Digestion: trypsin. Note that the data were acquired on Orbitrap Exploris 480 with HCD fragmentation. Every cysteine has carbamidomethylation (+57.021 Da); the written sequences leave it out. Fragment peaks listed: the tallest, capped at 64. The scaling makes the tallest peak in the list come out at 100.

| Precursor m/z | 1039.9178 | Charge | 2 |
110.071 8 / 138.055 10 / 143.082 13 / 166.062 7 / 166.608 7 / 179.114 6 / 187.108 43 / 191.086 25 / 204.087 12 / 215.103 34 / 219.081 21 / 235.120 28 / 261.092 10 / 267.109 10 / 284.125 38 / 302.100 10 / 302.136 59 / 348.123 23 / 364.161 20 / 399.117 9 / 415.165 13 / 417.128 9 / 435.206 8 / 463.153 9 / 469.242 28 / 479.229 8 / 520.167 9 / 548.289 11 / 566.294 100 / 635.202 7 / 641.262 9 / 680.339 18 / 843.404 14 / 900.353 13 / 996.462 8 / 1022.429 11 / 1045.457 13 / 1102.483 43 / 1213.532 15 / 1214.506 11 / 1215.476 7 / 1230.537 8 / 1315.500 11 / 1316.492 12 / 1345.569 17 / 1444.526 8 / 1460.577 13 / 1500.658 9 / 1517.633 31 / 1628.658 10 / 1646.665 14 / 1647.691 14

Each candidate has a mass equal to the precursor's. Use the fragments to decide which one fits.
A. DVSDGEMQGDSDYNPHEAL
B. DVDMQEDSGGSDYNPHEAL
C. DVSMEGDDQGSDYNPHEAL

C, which is DVSMEGDDQGSDYNPHEAL.

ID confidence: 0.99
Peaks accounted for: {"y4": 469.242, "y5": 566.294, "y6": 680.339, "y7": 843.404, "y9": 1045.457, "y10": 1102.483, "y11": 1230.537, "y12": 1345.569, "y14": 1517.633, "y15": 1646.665, "b2": 215.103, "b3": 302.136, "y5-H2O": 548.289, "y15-H2O": 1628.658, "b3-H2O": 284.125, "b4-H2O": 415.165, "a2": 187.108, "SM-CO internal": 191.086, "SM internal": 219.081, "PH internal": 235.120, "ME internal": 261.092, "HE internal": 267.109, "EGD internal": 302.100, "SME internal": 348.123, "PHE internal": 364.161, "EGDD internal": 417.128, "Imm-H": 110.071}